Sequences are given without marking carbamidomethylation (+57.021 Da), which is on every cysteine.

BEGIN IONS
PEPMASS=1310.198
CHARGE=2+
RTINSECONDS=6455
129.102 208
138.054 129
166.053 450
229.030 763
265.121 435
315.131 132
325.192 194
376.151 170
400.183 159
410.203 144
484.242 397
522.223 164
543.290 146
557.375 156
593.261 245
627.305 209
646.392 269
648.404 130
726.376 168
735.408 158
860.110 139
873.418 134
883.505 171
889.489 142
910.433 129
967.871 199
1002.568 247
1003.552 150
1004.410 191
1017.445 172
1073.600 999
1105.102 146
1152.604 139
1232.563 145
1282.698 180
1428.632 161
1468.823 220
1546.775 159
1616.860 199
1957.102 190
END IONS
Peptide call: KLAYVAAGDLAPINAFIGGLAAQEVM(ox) (confidence 90%)
Calculated monoisotopic mass: 2618.3778 Da
Intensity explained: 43%
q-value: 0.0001
Species: Homo sapiens
Neutral mass: 2618.381 Da
Order not fixed by the main ion series: K1-A6, A7-L10, P12-A15, F16-A21, Q23-E24
Ions assigned:
1073.600 → b(11)
166.053 → y(1)
265.121 → y(2)
646.392 → b(6)
1002.568 → b(10)
593.261 → y(5)
1468.823 → b(15)
376.151 → y(3)-H2O
522.223 → y(4)
400.183 → int(AAQE)
1105.102 → b(23)-NH3^2+
543.290 → int(PINAF)
873.418 → y(9)-H2O
315.131 → int(AAGD)

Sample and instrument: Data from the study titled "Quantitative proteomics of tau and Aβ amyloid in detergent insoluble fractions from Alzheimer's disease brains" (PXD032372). Taxon: Homo sapiens. Cleavage enzyme: Lys-N. Note that the data were acquired on Orbitrap Eclipse with HCD fragmentation.